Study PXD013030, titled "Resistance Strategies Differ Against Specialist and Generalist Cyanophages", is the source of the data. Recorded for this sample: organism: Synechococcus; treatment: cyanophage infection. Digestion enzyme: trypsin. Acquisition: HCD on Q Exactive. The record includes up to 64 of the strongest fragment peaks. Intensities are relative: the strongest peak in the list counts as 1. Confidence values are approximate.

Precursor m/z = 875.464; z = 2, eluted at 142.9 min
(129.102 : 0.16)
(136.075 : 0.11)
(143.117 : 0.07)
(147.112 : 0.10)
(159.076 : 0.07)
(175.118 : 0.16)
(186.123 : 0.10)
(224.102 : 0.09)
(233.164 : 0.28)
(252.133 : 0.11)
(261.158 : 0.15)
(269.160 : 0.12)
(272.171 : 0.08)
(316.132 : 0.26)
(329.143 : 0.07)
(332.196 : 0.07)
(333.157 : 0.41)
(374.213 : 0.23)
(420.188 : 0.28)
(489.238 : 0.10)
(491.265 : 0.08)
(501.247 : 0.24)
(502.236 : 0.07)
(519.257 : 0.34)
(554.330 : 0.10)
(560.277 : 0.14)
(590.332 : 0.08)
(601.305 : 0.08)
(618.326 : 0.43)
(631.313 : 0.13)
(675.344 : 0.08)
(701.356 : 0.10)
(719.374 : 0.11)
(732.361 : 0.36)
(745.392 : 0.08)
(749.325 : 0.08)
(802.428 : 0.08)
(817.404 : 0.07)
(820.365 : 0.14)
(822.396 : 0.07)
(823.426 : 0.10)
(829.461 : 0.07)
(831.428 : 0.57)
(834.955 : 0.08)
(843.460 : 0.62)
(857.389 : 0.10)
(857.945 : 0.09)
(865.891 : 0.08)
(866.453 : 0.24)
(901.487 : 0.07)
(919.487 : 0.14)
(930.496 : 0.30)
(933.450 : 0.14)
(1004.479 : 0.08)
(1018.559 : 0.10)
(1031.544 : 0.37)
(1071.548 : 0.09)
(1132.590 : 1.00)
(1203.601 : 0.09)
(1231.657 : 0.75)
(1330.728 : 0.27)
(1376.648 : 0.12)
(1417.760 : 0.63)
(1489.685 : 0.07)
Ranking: {"M[Oxidation]K[Carbamidomethyl]SVVTTVVTAADAAGR": "45%", "[Carbamidomethyl]-M[Oxidation]KSVVTTVVTAADAAGR": "30%"}
The peaks do not settle the modification site.
Annotated peaks for the first candidate: y1 = 175.12 | b2-CH4SO = 269.16 | b2-NH3 = 316.13 | int(AADA) = 329.14 | b2 = 333.16 | y4 = 374.21 | b3 = 420.19 | y5 = 489.24 | a4 = 491.27 | b4-H2O = 501.25 | b4-NH3 = 502.24 | b4 = 519.26 | b5-CH4SO = 554.33 | y6 = 560.28 | a5 = 590.33 | b5 = 618.33 | y7 = 631.31 | b6-H2O = 701.36 | b6 = 719.37 | y8 = 732.36 | y9 = 831.43 | precursor-CH4SO++ = 843.46 | precursor-H2O++ = 866.45 | b8 = 919.49 | y10 = 930.50 | b9 = 1018.56 | y11 = 1031.54 | y12 = 1132.59 | y13 = 1231.66 | y14 = 1330.73 | y15 = 1417.76